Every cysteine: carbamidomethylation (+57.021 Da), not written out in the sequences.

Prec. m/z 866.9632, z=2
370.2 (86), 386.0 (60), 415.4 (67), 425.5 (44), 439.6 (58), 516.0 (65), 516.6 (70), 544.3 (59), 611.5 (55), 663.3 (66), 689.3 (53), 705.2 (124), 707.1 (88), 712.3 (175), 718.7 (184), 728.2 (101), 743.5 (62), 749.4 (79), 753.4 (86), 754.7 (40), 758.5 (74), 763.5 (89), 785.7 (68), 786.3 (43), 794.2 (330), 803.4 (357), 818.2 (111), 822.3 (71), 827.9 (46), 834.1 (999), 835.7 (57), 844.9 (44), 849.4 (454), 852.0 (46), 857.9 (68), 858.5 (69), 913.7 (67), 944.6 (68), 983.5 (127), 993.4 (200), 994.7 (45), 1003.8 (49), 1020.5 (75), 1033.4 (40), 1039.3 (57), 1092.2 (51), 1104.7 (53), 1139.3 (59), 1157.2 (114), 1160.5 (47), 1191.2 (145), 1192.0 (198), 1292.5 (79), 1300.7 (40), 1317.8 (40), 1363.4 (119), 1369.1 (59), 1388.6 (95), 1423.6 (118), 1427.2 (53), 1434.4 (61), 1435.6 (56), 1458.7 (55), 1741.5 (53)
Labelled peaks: y7 (818.2) | y11 (1191.2) | y12 +T (1292.5) | y13 +A (1363.4) | y16²⁺ +AVA (803.4) | b4 (370.2) | b13 (1300.7) | b15 +SA (1458.7) | b8-H2O (712.3) | b16²⁺ or y16-H2O²⁺ (794.2) | precursor-H2O²⁺ (857.9)
Candidate: KAVAATSTKGQEQSAQK, 90%
Molecular formula: C71H125N23O27
Monoisotopic mass: 1731.9115 Da
Backbone bonds with an ion: 7 of 16
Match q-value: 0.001
Protein: SEC23-interacting protein (SEC23IP, Q9Y6Y8)
Protein positions: 715-731
Taxon: Homo sapiens
Precursor neutral mass: 1731.912 Da
Order not fixed by the main ion series: A2-A4, S7-G10, Q11-Q13, S14-A15, Q16-K17

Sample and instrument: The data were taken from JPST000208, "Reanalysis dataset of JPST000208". organism=Homo sapiens. Sample details: material: cultured cells; health: colorectal cancer; mixed cell lines: SW480 (non-metastatic) and SW620 (metastatic). The peptides come from proteins digested with trypsin. Spectra were acquired on LTQ Orbitrap Velos. Expect fragment mass errors of up to 0.5 m/z.